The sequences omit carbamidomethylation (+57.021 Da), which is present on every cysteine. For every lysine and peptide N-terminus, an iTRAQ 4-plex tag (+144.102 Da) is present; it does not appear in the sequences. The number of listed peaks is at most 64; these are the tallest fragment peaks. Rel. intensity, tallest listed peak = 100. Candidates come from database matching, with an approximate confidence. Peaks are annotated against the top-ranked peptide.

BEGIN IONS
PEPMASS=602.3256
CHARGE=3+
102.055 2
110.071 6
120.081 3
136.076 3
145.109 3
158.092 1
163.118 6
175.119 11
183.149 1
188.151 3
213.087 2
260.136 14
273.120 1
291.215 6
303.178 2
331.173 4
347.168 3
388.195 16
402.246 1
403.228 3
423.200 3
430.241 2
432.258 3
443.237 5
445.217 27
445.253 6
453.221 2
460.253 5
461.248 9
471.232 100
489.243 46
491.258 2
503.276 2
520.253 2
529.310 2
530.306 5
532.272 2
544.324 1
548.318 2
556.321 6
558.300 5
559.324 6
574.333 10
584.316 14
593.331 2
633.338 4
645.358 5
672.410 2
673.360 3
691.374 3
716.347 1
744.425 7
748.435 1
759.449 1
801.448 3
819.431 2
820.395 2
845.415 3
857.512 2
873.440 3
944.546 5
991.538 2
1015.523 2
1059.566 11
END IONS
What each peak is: 175.119 is y1 +R; 491.258 is y4 +QTS; 691.374 is y6 +TV; 819.431 is y7 +Q; 544.324 is b4; 673.360 is b5 +E; 873.440 is b7 +AE; 158.092 is y1-NH3; 102.055 is Imm-E; 145.109 is cleaved tag
Top candidate: QSALEAELQTVQTSR (fairly high)
Modified residues: only the fixed ones
Molecular formula: C72[13C]3H129N22[15N]O28
Calculated monoisotopic mass: 1803.9448 Da
Explained intensity: 7%
Cleavages seen: 7 of 14
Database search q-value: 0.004
Source protein: Utrophin (Utrn, E9Q6R7)
Position in protein: 2433-2447
Species: Mus musculus

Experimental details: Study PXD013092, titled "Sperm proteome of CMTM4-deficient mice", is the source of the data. The sample originates from Mus musculus. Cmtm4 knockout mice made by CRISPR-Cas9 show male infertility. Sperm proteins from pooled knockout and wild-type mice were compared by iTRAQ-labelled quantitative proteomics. Sample conditions: material: sperm; itraq mix: Cmtm4 knockout and wild type. The peptides result from digestion with trypsin. Instrument | Q Exactive.